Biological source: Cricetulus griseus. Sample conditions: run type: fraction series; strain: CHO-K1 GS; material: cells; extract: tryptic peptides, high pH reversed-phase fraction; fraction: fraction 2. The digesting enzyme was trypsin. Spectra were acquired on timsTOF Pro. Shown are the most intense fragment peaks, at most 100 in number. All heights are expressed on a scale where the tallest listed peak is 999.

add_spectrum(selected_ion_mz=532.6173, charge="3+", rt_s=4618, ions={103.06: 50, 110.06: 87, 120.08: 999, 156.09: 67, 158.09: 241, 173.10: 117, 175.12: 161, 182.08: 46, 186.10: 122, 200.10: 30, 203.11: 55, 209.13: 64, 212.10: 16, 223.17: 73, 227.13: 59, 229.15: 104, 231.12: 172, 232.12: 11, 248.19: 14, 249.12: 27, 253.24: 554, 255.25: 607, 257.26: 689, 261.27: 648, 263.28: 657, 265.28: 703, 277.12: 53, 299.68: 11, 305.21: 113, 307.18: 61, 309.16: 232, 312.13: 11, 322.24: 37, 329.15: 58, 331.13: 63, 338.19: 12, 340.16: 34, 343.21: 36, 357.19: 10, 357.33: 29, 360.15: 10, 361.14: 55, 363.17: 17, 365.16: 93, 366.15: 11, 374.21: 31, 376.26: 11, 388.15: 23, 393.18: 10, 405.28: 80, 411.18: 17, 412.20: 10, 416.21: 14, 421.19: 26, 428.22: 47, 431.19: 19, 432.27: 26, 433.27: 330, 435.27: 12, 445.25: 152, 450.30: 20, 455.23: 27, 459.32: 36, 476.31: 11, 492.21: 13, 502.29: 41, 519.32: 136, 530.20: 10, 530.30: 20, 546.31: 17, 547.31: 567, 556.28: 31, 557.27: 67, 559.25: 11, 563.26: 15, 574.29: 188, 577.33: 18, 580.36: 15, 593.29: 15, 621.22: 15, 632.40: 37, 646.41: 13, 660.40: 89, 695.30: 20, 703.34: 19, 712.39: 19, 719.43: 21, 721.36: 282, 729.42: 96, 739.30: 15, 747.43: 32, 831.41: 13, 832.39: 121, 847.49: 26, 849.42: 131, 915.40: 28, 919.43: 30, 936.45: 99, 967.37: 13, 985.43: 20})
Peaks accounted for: y3 (374.21) | y4 (445.25) | y5 (574.29) | y6 (721.36) | y7 (849.42) | y8 (936.45) | b1 (433.27) | b2 (547.31) | b3 (660.40) | b4 (747.43) | y1-NH3 (158.09) | y3-NH3 (357.19) | y4-NH3 (428.22) | y5-H2O (556.28) | y5-NH3 (557.27) | y7-H2O (831.41) | y7-NH3 (832.39) | y8-NH3 (919.43) | b4-H2O (729.42) | a1 (405.28) | a2 (519.32) | a3 (632.40) | a4 (719.43) | imm. F (120.08) | tag ion (305.21)
Top hit: [TMTpro]-QNLSQFEAQAR
Confidence: confident, 99%
Modifications: a TMTpro tag on the N-terminus
Molecular formula: C62[13C]7H111N19[15N]2O22
Bond coverage: 8 of 10
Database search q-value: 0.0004
Observed mass: 1594.830 Da